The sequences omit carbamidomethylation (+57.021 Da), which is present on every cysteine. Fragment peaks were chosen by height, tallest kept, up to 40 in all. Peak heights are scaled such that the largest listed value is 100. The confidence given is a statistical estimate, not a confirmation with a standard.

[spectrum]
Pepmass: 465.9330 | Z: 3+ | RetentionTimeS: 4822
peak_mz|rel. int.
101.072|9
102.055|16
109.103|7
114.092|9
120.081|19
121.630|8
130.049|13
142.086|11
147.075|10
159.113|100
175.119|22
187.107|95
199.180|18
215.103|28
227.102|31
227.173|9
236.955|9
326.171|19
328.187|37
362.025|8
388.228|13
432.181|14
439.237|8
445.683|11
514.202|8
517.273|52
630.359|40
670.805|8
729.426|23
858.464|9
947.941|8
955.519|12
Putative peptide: DVILPEVLENVR (confidence 99%)
Chemical formula: C62H106N16O20; Monoisotopic mass: 1394.7769 Da; Precursor mass error: +0.2 ppm; Explained intensity: 58%; Bonds covered: 9 of 11; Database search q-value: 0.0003; Source protein: Uncharacterized protein (ASPBRDRAFT_119451, A0A1L9USW0); Position in protein: 487-498; Taxon: Aspergillus brasiliensis
Fragment matches: Imm-E at 102.055, y(1) at 175.119, a(2) at 187.107, b(2) at 215.103, internal-PE at 227.102, internal-PEV at 326.171, b(3) at 328.187, y(3) at 388.228, y(4) at 517.273, y(5) at 630.359, y(6) at 729.426, y(7) at 858.464, y(8) at 955.519

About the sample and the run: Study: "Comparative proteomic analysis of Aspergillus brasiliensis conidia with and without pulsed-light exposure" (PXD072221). In terms of species, the sample is from Aspergillus brasiliensis CBS 101740. Sample details: strain: CBS 101740; material: conidia; treatment: pulsed light; dose: 1.24 J/cm2. Peptides were generated by digestion with trypsin. The mass spectrometer was Q Exactive HF.